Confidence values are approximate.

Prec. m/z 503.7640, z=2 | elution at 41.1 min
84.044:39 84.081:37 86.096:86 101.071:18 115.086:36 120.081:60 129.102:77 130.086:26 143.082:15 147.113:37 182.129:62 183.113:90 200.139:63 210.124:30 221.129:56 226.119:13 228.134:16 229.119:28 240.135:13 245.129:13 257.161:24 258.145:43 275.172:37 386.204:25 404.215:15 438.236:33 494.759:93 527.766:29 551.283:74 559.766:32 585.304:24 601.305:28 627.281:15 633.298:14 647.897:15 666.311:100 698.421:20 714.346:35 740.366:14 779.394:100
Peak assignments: 147.113 y1 +K; 275.172 y2 +Q; 404.215 y3 +E; 551.283 y4 +F; 666.311 y5 +D; 779.394 y6 +L; 228.134 b2 +QV; 129.102 y1-H2O; 130.086 y1-NH3; 257.161 y2-H2O; 258.145 y2-NH3; 386.204 y3-H2O; 210.124 b2-H2O; 438.236 b4-H2O; 585.304 b5-H2O; 714.346 b6-H2O; 101.071 a1; 200.139 a2; 494.759 p-H2O²⁺; 229.119 int LD; 84.044 E-H2O immonium; 84.081 K-NH3 immonium; 86.096 L/I immonium; 120.081 F immonium
Potential peptides:
1) QVLDFEQK - 0.99
Modified residues: none
Source protein: Uncharacterized protein (KIW84_074098, A0A9D4VSV0)
Protein positions: 1262-1269
Taxon: Pisum sativum
Observed mass: 1005.513 Da
Residues the ladder does not order: Q1-V2

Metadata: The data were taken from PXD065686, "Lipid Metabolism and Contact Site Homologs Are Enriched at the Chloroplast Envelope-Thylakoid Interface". The sample analysed here came from Lathyrus oleraceus. The sample: material: chloroplast membrane fraction; extract: sucrose gradient membrane fraction, in-gel tryptic digest. Protein cleavage by trypsin. Acquisition instrument: Orbitrap Eclipse.